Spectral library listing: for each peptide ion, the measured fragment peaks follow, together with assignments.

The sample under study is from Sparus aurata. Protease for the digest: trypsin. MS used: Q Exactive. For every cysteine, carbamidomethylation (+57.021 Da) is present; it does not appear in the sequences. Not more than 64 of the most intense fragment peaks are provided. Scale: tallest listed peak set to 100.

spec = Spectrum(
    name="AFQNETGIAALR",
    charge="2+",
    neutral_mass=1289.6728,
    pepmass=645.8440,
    msms=[(101.071, 72, "immonium Q"), (102.055, 43, "immonium E"), (105.066, 15), (110.071, 87), (115.086, 15), (117.102, 18), (120.080, 90, "immonium F"), (129.065, 13), (129.102, 100), (130.086, 32), (136.075, 57), (141.102, 17), (143.117, 12), (147.112, 56), (157.133, 43), (159.076, 12), (169.096, 24), (171.112, 18), (172.071, 20), (173.128, 14), (175.118, 61, "y1"), (183.112, 17), (183.148, 12), (185.127, 27), (185.164, 16), (187.143, 46), (191.117, 42, "a2"), (193.107, 41), (197.127, 15), (200.138, 24), (201.122, 27), (207.112, 15), (211.107, 13), (214.118, 12), (215.138, 29), (216.097, 27), (219.112, 16, "b2"), (226.081, 12), (226.118, 12), (228.133, 25), (229.117, 12), (233.112, 16), (235.107, 18), (237.133, 26), (240.133, 21), (242.149, 20, "internal GIA"), (243.108, 16), (258.144, 13), (269.105, 25), (318.143, 27), (336.153, 27), (359.237, 15, "y3"), (422.257, 29), (430.275, 16, "y4"), (527.783, 21, "y10-H2O++"), (600.380, 35, "y6"), (626.324, 37), (678.345, 12), (701.427, 46, "y7"), (830.470, 20, "y8"), (843.507, 95), (944.510, 51, "y9"), (1055.532, 15), (1072.563, 14, "y10")]
)
Probability correct: 0.99

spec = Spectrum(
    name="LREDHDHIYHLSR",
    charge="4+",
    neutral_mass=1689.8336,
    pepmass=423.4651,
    msms=[(120.080, 47), (127.086, 13, "b2-NH3++"), (129.102, 93), (130.086, 45), (136.075, 78, "immonium Y"), (143.117, 30), (147.112, 64), (155.081, 17), (159.112, 25), (171.112, 18), (175.118, 57, "y1"), (185.164, 43), (187.143, 16), (199.180, 24), (201.122, 16), (223.154, 23), (226.118, 15), (251.149, 24), (253.092, 30), (256.649, 32, "y4++"), (261.154, 21), (262.150, 58, "y2"), (309.675, 13), (312.165, 53), (332.191, 17), (338.181, 14, "y5++"), (358.202, 18, "y3-NH3"), (375.233, 100, "y3"), (383.675, 21, "b6++"), (390.707, 14), (393.190, 14), (407.736, 67), (419.211, 13, "precursor-NH3++++"), (430.207, 14), (438.207, 49), (442.276, 13), (443.199, 17, "b7-H2O++"), (452.205, 78, "b7++"), (454.300, 19), (456.262, 20), (463.250, 13, "y7++"), (494.749, 23), (508.746, 21, "b8++"), (512.292, 45, "y4"), (513.277, 15), (514.259, 53, "b4"), (527.801, 30), (532.260, 14), (542.327, 23), (544.794, 22), (554.302, 16), (576.792, 15), (584.343, 31), (617.358, 19), (618.362, 24), (626.359, 17), (630.306, 17), (675.354, 43, "y5"), (682.358, 16), (766.344, 42, "b6"), (788.437, 16, "y6"), (795.445, 19), (814.464, 17), (903.402, 15, "b7")]
)
Probability correct: 0.99

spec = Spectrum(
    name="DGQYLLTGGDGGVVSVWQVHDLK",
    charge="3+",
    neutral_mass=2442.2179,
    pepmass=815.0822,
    msms=[(169.133, 25), (173.055, 27, "b2"), (175.118, 34), (183.148, 19), (186.087, 23), (190.081, 27), (197.128, 23), (201.122, 21), (207.112, 27), (215.138, 18), (227.101, 23), (228.133, 100), (235.107, 24), (242.112, 17), (249.123, 18), (249.159, 28), (250.117, 30), (260.196, 43, "y2"), (265.117, 18), (277.154, 34), (283.103, 28, "b3-H2O"), (293.112, 21), (301.113, 97, "b3"), (325.185, 17), (331.123, 16, "internal TGGD"), (369.175, 18), (391.196, 53), (464.176, 50, "b4"), (512.280, 51, "y4"), (516.240, 17), (532.238, 18), (577.259, 20, "b5"), (611.349, 27, "y5"), (629.322, 17), (663.325, 47), (674.346, 16), (706.433, 32), (710.851, 31), (711.348, 51), (739.412, 17, "y6"), (790.382, 22), (846.390, 33), (877.449, 19, "y17++"), (877.943, 26, "y17++ isotope"), (925.488, 71, "y7"), (934.491, 30), (959.484, 18), (967.575, 19), (1024.554, 21, "y8"), (1025.471, 28), (1027.544, 17), (1041.024, 18), (1096.517, 32), (1097.504, 23), (1109.483, 16), (1111.582, 81, "y9"), (1123.474, 32), (1210.652, 58, "y10"), (1224.578, 26), (1257.625, 48), (1370.714, 26), (1420.694, 44), (1421.691, 54), (1579.750, 25)]
)
Probability correct: 0.99

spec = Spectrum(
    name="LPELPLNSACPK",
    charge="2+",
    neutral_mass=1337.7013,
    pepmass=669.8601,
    msms=[(101.071, 7), (102.055, 12, "immonium E"), (104.053, 7), (110.071, 8), (120.080, 57), (129.065, 4), (129.102, 22, "y1-H2O"), (130.086, 10, "y1-NH3"), (133.043, 5, "immonium C(cam)"), (136.075, 22), (147.112, 20, "y1"), (159.091, 4), (159.112, 7), (169.133, 5), (173.128, 7), (175.118, 9), (180.101, 9), (183.148, 23, "a2"), (187.107, 4), (187.143, 10), (197.127, 6), (199.107, 18, "internal PE-CO"), (201.122, 6), (211.143, 28, "b2"), (215.138, 7, "internal EL-CO"), (216.097, 5), (219.148, 4), (226.153, 5, "y2-H2O"), (227.101, 64, "internal PE"), (228.133, 5, "internal LN"), (231.112, 4), (243.133, 6, "internal EL"), (244.164, 21, "y2"), (249.122, 9), (276.133, 4), (312.190, 5, "a3"), (322.172, 5, "b3-H2O"), (325.186, 6, "internal PLN"), (340.185, 81, "b3"), (359.027, 5), (361.024, 7), (404.194, 14, "y3"), (425.274, 13, "a4"), (428.247, 5), (443.724, 10, "y8++"), (453.269, 9, "b4"), (500.265, 7, "y9++"), (511.321, 4), (562.265, 6, "y5"), (575.318, 8), (598.355, 5), (613.313, 16, "y11++"), (643.283, 9, "internal PLNSAC"), (662.351, 9), (676.305, 12, "y6"), (775.439, 5), (789.387, 8, "y7"), (886.440, 100, "y8"), (897.500, 6), (961.498, 7), (999.524, 18, "y9"), (1035.505, 5), (1128.563, 12, "y10"), (1225.617, 5, "y11")]
)
Probability correct: 0.99

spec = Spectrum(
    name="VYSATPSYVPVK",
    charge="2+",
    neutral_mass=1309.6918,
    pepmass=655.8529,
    msms=[(101.071, 9), (102.055, 6), (110.071, 9), (120.080, 11), (129.102, 21, "y1-H2O"), (130.086, 6, "y1-NH3"), (136.075, 100, "immonium Y"), (141.065, 5, "internal SA-H2O"), (147.112, 22, "y1"), (157.133, 35), (159.075, 7, "internal SA"), (169.133, 11, "internal VP-CO"), (173.127, 5), (175.118, 12), (185.091, 4, "internal PS"), (185.127, 9), (197.127, 11, "internal VP"), (201.122, 5), (213.085, 4), (215.102, 5), (235.143, 75, "a2"), (242.112, 6, "internal SAT-H2O"), (246.180, 8, "y2"), (251.101, 6, "internal YS"), (260.123, 5, "internal SAT"), (262.117, 6), (263.137, 25, "b2"), (284.170, 5), (304.127, 6, "internal YSA-H2O"), (322.137, 4, "internal YSA"), (330.143, 6, "internal PSY-H2O"), (332.158, 10, "b3-H2O"), (341.180, 4), (343.232, 56, "y3"), (348.153, 10, "internal PSY"), (350.168, 7, "b3"), (382.192, 5), (395.226, 7, "y7++"), (401.212, 17), (403.196, 4, "b4-H2O"), (405.174, 8), (410.188, 6), (419.226, 8), (423.185, 4, "internal YSAT"), (442.299, 9, "y4"), (447.220, 10, "internal PSYV"), (481.261, 5), (504.242, 5, "b5-H2O"), (562.291, 4), (573.258, 5), (601.293, 6, "b6-H2O"), (644.294, 5), (661.357, 4), (688.326, 7, "b7-H2O"), (715.331, 10), (776.385, 9), (789.444, 36, "y7"), (828.416, 6), (836.336, 10), (889.470, 5), (890.492, 11, "y8"), (961.528, 7, "y9"), (990.520, 5), (1048.561, 28, "y10")]
)
Probability correct: 0.99

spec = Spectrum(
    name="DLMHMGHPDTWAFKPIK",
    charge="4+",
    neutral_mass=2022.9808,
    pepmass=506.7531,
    msms=[(141.102, 29), (147.112, 46, "y1"), (159.091, 51, "immonium W"), (166.061, 10), (169.133, 11), (173.128, 15), (175.119, 22), (183.112, 7), (183.149, 37), (185.092, 8), (185.164, 14), (195.087, 7), (201.123, 100, "a2"), (211.144, 17), (213.086, 14), (215.138, 6), (217.136, 9), (229.118, 23, "b2"), (235.119, 9), (260.196, 11, "y2"), (269.106, 21), (272.175, 10), (275.124, 15), (276.170, 7), (288.202, 22), (314.134, 17, "internal PDT"), (324.145, 20), (326.128, 13, "internal HMG"), (338.135, 9), (339.239, 9, "y3-H2O"), (357.249, 51, "y3"), (397.675, 13), (401.556, 12, "y10+++"), (407.264, 11), (463.186, 11, "internal HMGH"), (485.343, 9, "y4"), (517.715, 7, "b9++"), (531.294, 9), (531.763, 9), (555.952, 7), (566.233, 7), (587.366, 6), (590.352, 8), (601.830, 8, "y10++"), (602.331, 9, "y10++ isotope"), (608.794, 8), (609.297, 9), (617.401, 9), (626.295, 15), (632.411, 11, "y5"), (647.278, 9), (685.279, 7, "b6"), (693.825, 6), (694.351, 14), (703.447, 17, "y6"), (739.375, 9), (768.402, 9), (794.343, 7, "a7"), (801.459, 20), (822.335, 10, "b7"), (841.417, 12), (889.524, 8, "y7"), (942.466, 18), (1079.523, 18)]
)
Probability correct: 0.99